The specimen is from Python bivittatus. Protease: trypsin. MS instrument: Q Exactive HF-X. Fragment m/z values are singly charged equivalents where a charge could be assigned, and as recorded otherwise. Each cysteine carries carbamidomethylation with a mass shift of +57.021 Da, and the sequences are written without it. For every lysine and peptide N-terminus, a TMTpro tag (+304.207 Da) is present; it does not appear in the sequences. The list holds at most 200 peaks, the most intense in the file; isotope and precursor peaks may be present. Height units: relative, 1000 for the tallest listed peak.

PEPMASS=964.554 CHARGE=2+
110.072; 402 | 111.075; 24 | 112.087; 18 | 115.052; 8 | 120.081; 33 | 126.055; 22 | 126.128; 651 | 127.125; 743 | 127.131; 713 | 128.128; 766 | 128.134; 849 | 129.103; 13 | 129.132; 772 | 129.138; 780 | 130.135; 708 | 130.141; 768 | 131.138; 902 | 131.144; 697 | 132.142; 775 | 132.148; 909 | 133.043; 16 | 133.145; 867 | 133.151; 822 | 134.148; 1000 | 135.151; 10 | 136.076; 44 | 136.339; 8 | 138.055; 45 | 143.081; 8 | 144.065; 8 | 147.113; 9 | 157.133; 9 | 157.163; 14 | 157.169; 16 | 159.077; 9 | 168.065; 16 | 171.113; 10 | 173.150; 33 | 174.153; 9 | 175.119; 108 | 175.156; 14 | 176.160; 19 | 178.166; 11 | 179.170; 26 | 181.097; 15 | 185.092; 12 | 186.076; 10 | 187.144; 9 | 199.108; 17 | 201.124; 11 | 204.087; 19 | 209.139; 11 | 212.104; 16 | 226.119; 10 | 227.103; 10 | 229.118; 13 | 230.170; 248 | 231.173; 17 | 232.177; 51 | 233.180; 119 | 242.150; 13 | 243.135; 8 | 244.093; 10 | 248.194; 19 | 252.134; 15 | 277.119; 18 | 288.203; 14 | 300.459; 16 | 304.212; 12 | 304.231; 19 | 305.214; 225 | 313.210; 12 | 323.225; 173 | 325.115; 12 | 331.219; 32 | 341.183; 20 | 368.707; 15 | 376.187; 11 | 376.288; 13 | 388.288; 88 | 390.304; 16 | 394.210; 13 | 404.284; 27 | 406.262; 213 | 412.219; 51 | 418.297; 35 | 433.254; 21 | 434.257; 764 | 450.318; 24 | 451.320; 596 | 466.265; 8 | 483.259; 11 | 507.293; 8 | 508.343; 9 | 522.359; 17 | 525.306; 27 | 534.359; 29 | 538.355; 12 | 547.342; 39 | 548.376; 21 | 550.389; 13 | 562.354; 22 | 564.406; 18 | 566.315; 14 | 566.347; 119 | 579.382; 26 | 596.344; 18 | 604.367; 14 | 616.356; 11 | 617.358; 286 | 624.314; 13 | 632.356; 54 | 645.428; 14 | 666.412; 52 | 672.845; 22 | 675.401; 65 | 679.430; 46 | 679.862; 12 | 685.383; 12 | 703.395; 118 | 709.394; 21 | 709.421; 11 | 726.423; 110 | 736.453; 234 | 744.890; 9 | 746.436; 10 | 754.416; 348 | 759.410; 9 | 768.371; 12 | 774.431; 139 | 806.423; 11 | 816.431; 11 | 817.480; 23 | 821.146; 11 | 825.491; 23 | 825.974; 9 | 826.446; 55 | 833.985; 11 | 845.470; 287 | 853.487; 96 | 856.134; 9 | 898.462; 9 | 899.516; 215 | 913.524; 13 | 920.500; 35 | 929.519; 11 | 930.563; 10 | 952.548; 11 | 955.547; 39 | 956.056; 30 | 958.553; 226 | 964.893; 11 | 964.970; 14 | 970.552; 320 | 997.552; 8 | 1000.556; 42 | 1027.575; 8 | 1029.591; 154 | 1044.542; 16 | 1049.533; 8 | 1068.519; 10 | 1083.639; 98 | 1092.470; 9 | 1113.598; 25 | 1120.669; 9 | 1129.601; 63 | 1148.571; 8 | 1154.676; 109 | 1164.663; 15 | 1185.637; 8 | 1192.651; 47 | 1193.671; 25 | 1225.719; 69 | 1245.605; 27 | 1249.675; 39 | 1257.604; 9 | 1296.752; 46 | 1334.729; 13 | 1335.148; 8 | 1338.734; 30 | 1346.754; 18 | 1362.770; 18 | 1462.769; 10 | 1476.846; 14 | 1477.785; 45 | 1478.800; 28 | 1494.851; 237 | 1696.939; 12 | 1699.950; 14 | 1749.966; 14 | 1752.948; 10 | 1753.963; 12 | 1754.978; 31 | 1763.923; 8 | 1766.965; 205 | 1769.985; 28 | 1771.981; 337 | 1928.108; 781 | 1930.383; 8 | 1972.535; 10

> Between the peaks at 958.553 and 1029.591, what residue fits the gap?
The gap equals 71.038 and corresponds to alanine (A), which has a residue mass of 71.037.

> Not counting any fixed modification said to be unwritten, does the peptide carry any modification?
None.

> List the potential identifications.
EPTAAAIAYGLDK, high, 99%

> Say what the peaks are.
134.148: tag reporter
132.148: tag reporter
131.138: tag reporter
133.145: tag reporter
128.134: tag reporter
133.151: tag reporter
1928.108: precursor
129.138: tag reporter
132.142: tag reporter
129.132: tag reporter
130.141: tag reporter
128.128: tag reporter
434.257: b1
127.125: tag reporter
127.131: tag reporter
130.135: tag reporter
131.144: tag reporter
126.128: tag reporter
451.320: y1
970.552: y6
845.470: b6
1494.851: y12
736.453: y4
958.553: b7
305.214: cleaved tag
899.516: y5
406.262: a1
1029.591: b8
774.431: b5
566.347: y2
703.395: b4
1154.676: y8
1083.639: y7
1225.719: y9
675.401: a4
632.356: b3
412.219: internal PTAAA
1192.651: b9
679.430: y3
1296.752: y10
1477.785: b12
136.076: Imm-Y
1249.675: b10
955.547: precursor-H2O++
956.056: precursor-H2O++ isotope
1478.800: b12 isotope
525.306: internal PTAAAI
341.183: internal PTAA
1362.770: b11
199.108: internal PT
181.097: internal PT-H2O
1164.663: a9
1476.846: y12-H2O
604.367: a3
229.118: internal LD
685.383: b4-H2O
201.124: internal LD-CO
952.548: y6-H2O
171.113: internal GL
746.436: a5
135.151: tag reporter
930.563: a7
143.081: internal AA

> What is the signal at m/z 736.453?
m/z 736.453: y4, the last 4 residues (GLDK), charge 1+.

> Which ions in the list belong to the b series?
b1, b3, b4, b5, b6, b7, b8, b9, b10, b11 and b12.